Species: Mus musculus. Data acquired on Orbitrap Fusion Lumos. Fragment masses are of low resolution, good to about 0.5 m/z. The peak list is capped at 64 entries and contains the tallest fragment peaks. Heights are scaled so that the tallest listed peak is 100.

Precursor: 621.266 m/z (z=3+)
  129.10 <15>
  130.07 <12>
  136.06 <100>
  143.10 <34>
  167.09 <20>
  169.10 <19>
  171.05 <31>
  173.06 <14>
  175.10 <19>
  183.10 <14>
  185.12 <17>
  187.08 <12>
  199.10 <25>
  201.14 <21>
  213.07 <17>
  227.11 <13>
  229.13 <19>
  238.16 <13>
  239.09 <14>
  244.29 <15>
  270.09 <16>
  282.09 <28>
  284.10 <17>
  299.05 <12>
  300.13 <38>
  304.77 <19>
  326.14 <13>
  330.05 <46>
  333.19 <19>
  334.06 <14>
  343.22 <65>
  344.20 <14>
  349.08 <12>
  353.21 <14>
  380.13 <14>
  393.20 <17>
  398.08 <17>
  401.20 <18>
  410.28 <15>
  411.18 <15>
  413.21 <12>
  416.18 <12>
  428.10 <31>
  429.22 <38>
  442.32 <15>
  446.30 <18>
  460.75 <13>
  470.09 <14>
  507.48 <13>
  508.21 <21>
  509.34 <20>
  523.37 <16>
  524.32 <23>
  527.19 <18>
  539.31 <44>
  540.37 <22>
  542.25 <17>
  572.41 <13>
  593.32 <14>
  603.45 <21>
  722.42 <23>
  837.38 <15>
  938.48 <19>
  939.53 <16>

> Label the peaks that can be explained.
175.10,y1
343.22,y3
442.32,y4
539.31,y5
299.05,b2
428.10,b3
527.19,b4
229.13,y2-NH3
326.14,y3-NH3
722.42,y8-H3PO4
837.38,y9-H3PO4
938.48,y10-H3PO4
201.14,b2-H3PO4
330.05,b3-H3PO4
429.22,b4-H3PO4
542.25,b5-H3PO4

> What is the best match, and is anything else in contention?
S(+79.97)MEVLSVTDGGS(+79.97)PVPAR
Certainty: 99%

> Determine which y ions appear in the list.
y1, y3, y4 and y5.

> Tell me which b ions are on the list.
b2, b3 and b4.

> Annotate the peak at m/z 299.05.
m/z 299.05 is identified as b2, representing the first 2 residues (SM), charge 1+.

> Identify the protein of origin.
Serine/threonine-protein kinase BRSK2 (Brsk2, Q69Z98), residues 383 to 399.